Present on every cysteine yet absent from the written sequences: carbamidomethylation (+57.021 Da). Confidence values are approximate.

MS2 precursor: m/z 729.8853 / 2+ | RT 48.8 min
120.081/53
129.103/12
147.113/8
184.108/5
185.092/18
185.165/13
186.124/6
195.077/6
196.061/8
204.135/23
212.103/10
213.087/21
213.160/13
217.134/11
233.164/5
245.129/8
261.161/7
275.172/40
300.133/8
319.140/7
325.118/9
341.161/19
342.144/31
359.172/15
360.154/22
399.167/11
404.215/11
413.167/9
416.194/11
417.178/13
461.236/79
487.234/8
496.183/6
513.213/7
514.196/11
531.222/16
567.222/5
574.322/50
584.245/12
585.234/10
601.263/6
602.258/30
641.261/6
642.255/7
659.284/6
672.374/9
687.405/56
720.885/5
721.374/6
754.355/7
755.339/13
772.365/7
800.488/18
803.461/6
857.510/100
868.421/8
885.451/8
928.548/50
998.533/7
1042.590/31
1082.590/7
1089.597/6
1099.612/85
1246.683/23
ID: N[+0.9840]PFGNAGLLLGEAGK
Estimated probability: 0.99
Lower-ranked matches: n/a
Modified residues: deamidation on N1 | Chemical formula: C65H103N17O21 | Calculated mass: 1457.7514 Da | Precursor error: +3.2 ppm | Intensity explained: 88% | Bond coverage: 14 of 14 | Taxon: Homo sapiens | Precursor neutral mass: 1457.756 Da | Residues whose order the peaks leave open: none
Ion assignments: 147.113 is y1, 204.135 is y2, 275.172 is y3, 404.215 is y4, 461.236 is y5, 574.322 is y6, 687.405 is y7, 800.488 is y8, 857.510 is y9, 928.548 is y10, 1042.590 is y11, 1099.612 is y12, 1246.683 is y13, 672.374 is y14²⁺, 213.087 is b2, 360.154 is b3, 417.178 is b4, 531.222 is b5, 602.258 is b6, 659.284 is b7, 772.365 is b8, 885.451 is b9, 998.533 is b10, 129.103 is y1-H2O, 186.124 is y2-H2O, 1082.590 is y12-NH3, 195.077 is b2-H2O, 196.061 is b2-NH3, 342.144 is b3-H2O, 399.167 is b4-H2O, 513.213 is b5-H2O, 514.196 is b5-NH3, 584.245 is b6-H2O, 585.234 is b6-NH3, 642.255 is b7-NH3, 754.355 is b8-H2O, 755.339 is b8-NH3, 868.421 is b9-NH3, 185.092 is a2, 720.885 is prec-H2O²⁺, 721.374 is prec-NH3²⁺, 217.134 is internal PF-CO, 245.129 is internal PF, 300.133 is internal GNAG, 319.140 is internal FGN, 416.194 is internal PFGN, 487.234 is internal PFGNA, 120.081 is imm F

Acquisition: The origin of the sample is Homo sapiens. Digestion enzyme: trypsin. Precursor fragmentation: HCD.